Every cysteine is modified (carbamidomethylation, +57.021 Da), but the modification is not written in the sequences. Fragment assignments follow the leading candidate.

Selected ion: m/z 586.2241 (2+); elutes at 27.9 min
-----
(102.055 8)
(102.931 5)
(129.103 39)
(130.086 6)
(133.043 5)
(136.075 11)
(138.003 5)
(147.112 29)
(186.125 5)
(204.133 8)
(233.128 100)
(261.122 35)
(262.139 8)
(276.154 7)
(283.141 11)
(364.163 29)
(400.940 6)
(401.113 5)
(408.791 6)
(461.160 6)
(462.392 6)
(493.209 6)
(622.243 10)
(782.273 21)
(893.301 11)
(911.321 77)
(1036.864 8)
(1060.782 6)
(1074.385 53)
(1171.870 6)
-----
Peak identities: 147.112: y1 +K, 204.133: y2 +G, 364.163: y3 +C, 493.209: y4 +E, 622.243: y5 +E, 782.273: y6 +C, 911.321: y7 +E, 1074.385: y8 +Y, 261.122: b2 +PY, 129.103: y1-H2O, 130.086: y1-NH3, 893.301: y7-H2O, 233.128: a2, 102.055: immonium E, 133.043: immonium C(cam), 136.075: immonium Y
Sequence: PYECEECGK [0.70]; or PYQ(+0.98)CEECGK [0.20]

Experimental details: Sample from Homo sapiens. Proteomes of microdissected cells from formalin-fixed paraffin-embedded human colorectal normal mucosa, adenoma and cancer were compared. The design supports comparison of disease groups across patients, with several runs per patient sample. Sample conditions: material: colorectal tissue, microdissected cells (FFPE); clinical group: adenoma. Enzyme used for proteolysis: trypsin. Fragmentation | HCD.